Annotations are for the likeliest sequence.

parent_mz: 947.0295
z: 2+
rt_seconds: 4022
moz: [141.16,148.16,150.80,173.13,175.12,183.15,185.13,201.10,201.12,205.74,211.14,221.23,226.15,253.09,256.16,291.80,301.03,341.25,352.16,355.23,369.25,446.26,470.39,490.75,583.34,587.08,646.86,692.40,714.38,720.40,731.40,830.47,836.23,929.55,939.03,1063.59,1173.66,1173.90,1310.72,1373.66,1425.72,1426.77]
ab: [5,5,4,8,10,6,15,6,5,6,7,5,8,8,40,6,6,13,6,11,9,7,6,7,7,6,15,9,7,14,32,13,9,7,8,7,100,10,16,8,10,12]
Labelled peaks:
m/z 175.12: y1+
m/z 731.40: y7+
m/z 830.47: y8+
m/z 929.55: y9+
m/z 1173.66: y11+
m/z 1310.72: y12+
m/z 1425.72: y13+
m/z 185.13: b2+
m/z 256.16: b3+
m/z 369.25: b4+
m/z 583.34: b6+
m/z 720.40: b7+
m/z 1063.59: b10+
m/z 714.38: y7-NH3+
m/z 646.86: y12-H2O++
m/z 341.25: a4+
m/z 692.40: a7+
m/z 173.13: internal TV-CO
m/z 201.12: internal TV
m/z 253.09: internal DH
m/z 352.16: internal VDH
m/z 355.23: internal AALV
Potential peptides:
  LAALVDHPFVVPSTVTAR, probability 99%
PTMs: none
Chemical formula: C87H141N23O24
Calculated monoisotopic mass: 1892.0520 Da
Mass error: -4.0 ppm
Cleavages seen: 10 of 17
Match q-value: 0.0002
Species: Nitrospira moscoviensis
Stretches of unproven order: L1-A2, P8-F9, P12-A17

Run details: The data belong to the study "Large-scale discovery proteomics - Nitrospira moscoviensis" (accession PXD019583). The sample was sourced from Nitrospira moscoviensis. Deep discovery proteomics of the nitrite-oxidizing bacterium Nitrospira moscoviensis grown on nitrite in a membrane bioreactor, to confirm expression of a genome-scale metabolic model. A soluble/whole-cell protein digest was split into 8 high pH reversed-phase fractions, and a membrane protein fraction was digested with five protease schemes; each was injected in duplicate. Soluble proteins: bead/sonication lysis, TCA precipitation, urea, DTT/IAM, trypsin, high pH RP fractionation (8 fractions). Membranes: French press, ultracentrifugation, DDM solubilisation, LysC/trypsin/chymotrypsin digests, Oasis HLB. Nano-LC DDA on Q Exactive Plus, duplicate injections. Experimental condition: run type: fraction series; strain: M-1; genome: NZ_CP011801.1; material: cells; medium: NOB mineral salts medium with nitrite; setting: membrane bioreactor, steady state; extract: soluble protein fraction, high pH reversed-phase fractionated; fraction: high pH fraction 7. Protease for the digest: trypsin.